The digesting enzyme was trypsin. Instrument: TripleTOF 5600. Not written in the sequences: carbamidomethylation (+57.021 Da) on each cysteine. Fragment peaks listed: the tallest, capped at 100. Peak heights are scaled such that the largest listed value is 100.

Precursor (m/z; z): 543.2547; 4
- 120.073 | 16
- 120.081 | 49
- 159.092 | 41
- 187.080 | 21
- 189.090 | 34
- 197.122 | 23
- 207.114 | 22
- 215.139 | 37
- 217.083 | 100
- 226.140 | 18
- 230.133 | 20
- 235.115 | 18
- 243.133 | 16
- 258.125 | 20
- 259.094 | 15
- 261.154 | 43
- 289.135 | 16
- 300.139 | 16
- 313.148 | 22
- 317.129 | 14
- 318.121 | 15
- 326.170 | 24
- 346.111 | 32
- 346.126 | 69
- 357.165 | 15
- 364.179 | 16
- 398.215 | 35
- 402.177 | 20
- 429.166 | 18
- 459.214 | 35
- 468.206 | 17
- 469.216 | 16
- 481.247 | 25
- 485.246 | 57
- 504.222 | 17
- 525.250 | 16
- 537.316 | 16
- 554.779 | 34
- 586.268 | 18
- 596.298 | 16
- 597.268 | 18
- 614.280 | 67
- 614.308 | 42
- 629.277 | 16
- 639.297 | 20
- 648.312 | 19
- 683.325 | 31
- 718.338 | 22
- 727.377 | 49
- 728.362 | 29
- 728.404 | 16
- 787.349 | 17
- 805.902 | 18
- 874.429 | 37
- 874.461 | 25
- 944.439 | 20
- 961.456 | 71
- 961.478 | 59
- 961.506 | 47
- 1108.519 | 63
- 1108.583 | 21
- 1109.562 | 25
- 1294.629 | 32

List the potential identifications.
* SEEITTGSAWFSFLESHNK, probability 99%

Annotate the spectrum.
120.081  Imm-F
159.092  Imm-W
189.090  a(2)
215.139  int. IT
217.083  b(2)
243.133  y(6)+++
258.125  int. AW
259.094  int. EE
261.154  y(2)
346.126  b(3)
398.215  y(3)
402.177  int. GSAW
459.214  b(4)
481.247  y(8)++
485.246  y(4)
554.779  y(9)++
597.268  y(5)-NH3
614.280  y(5)
639.297  y(10)-NH3++
683.325  y(11)++
718.338  b(7)
727.377  y(6)
787.349  b(8)-H2O
874.429  y(7)
944.439  y(8)-NH3
961.478  y(8)
1294.629  y(10)